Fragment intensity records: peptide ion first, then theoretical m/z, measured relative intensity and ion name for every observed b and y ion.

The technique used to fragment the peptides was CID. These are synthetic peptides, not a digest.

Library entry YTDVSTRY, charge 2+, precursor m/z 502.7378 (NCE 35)
182.0812   8 "y(1)"
263.6346   1 "y(4)^2"
265.1183   35 "b(2)"
313.1689   1 "y(5)^2"
338.1823   3 "y(2)"
380.1452   20 "b(3)"
412.2009   18 "b(7)^2"
421.2061   3 "y(7)^2"
439.2299   13 "y(3)"
479.2137   35 "b(4)"
526.2620   72 "y(4)"
566.2457   5 "b(5)"
625.3304   18 "y(5)"
667.2933   1 "b(6)"
740.3574   100 "y(6)"
823.3945   18 "b(7)"
841.4050   9 "y(7)"

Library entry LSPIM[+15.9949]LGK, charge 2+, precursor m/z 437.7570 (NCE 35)
147.1128   1 "y(1)"
201.1234   14 "b(2)"
204.1343   1 "y(2)"
232.6305   1 "y(4)^2"
289.1725   1 "y(5)^2"
298.1761   1 "b(3)"
317.2183   1 "y(3)"
337.6989   100 "y(6)^2"
381.2149   3 "y(7)^2"
411.2602   1 "b(4)"
464.2537   1 "y(4)"
558.2956   1 "b(5)"
577.3378   1 "y(5)"
671.3796   1 "b(6)"
674.3906   46 "y(6)"
728.4011   1 "b(7)"
761.4226   2 "y(7)"

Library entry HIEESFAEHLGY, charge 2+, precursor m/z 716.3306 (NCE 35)
239.1026   1 "y(2)"
251.1503   19 "b(2)"
345.1663   1 "y(6)^2"
352.1867   3 "y(3)"
372.1716   1 "b(6)^2"
380.1928   3 "b(3)"
407.6901   1 "b(7)^2"
462.2165   1 "y(8)^2"
472.2114   1 "b(8)^2"
489.2456   12 "y(4)"
509.2354   5 "b(4)"
526.7378   14 "y(9)^2"
540.7409   100 "b(9)^2"
591.2591   1 "y(10)^2"
596.2675   4 "b(5)"
597.2829   66 "b(10)^2"
618.2882   4 "y(5)"
625.7936   51 "b(11)^2"
647.8011   1 "y(11)^2"
689.3253   5 "y(6)"
743.3359   4 "b(6)"
814.3730   7 "b(7)"
836.3937   4 "y(7)"
923.4258   7 "y(8)"
943.4156   35 "b(8)"
1052.4684   8 "y(9)"
1080.4745   9 "b(9)"
1181.5110   38 "y(10)"
1193.5586   1 "b(10)"
1250.5801   1 "b(11)"
1294.5950   7 "y(11)"

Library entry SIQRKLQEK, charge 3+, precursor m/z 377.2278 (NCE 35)
147.1128   6 "y(1)"
201.1234   8 "b(2)"
243.1452   1 "b(4)^2"
259.1526   2 "y(4)^2"
276.1554   1 "y(2)"
307.1927   1 "b(5)^2"
323.2001   1 "y(5)^2"
329.1819   1 "b(3)"
363.7347   7 "b(6)^2"
401.2507   8 "y(6)^2"
404.2140   2 "y(3)"
427.7640   3 "b(7)^2"
465.2800   100 "y(7)^2"
485.2831   2 "b(4)"
492.2853   7 "b(8)^2"
517.2980   6 "y(4)"
521.8220   7 "y(8)^2"
613.3780   3 "b(5)"
645.3930   1 "y(5)"
726.4621   1 "b(6)"
801.4941   1 "y(6)"
854.5207   1 "b(7)"

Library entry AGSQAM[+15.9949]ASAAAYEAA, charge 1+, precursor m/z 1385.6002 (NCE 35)
415.1936   1 "b(5)"
562.2290   3 "b(6)"
595.2722   3 "y(6)"
633.2661   9 "b(7)"
666.3093   3 "y(7)"
720.2981   3 "b(8)"
753.3414   6 "y(8)"
791.3352   14 "b(9)"
824.3785   5 "y(9)"
862.3723   34 "b(10)"
933.4095   51 "b(11)"
971.4139   3 "y(10)"
1042.4509   4 "y(11)"
1096.4728   54 "b(12)"
1170.5095   3 "y(12)"
1225.5154   78 "b(13)"
1257.5416   2 "y(13)"
1296.5525   100 "b(14)"
1314.5631   5 "y(14)"

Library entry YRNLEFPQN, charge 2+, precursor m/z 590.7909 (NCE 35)
261.1194   3 "y(2)"
274.1530   1 "b(4)^2"
320.1717   3 "b(2)"
358.1721   75 "y(3)"
412.2085   1 "b(6)^2"
434.2146   1 "b(3)"
460.7349   2 "b(7)^2"
505.2405   44 "y(4)"
509.2592   1 "y(8)^2"
524.7642   22 "b(8)^2"
547.2987   5 "b(4)"
634.2831   2 "y(5)"
676.3413   53 "b(5)"
747.3672   1 "y(6)"
823.4097   100 "b(6)"
861.4101   4 "y(7)"
920.4625   3 "b(7)"
1017.5112   1 "y(8)"
1048.5210   10 "b(8)"

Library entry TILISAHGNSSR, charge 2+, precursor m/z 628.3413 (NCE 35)
215.1390   19 "b(2)"
262.1510   12 "y(2)"
328.2231   32 "b(3)"
329.1568   9 "y(6)^2"
349.1830   3 "y(3)"
364.6754   3 "y(7)^2"
397.2320   8 "b(8)^2"
408.1914   14 "y(8)^2"
441.3072   6 "b(4)"
454.2534   14 "b(9)^2"
463.2259   8 "y(4)"
464.7334   39 "y(9)^2"
497.7694   3 "b(10)^2"
520.2474   47 "y(5)"
521.2755   100 "y(10)^2"
528.3392   5 "b(5)"
541.2855   1 "b(11)^2"
577.8174   3 "y(11)^2"
599.3763   7 "b(6)"
657.3063   52 "y(6)"
728.3434   31 "y(7)"
736.4352   19 "b(7)"
793.4567   4 "b(8)"
815.3754   100 "y(8)"
907.4996   3 "b(9)"
928.4595   36 "y(9)"
994.5316   2 "b(10)"
1041.5436   23 "y(10)"
1081.5636   2 "b(11)"
1154.6277   1 "y(11)"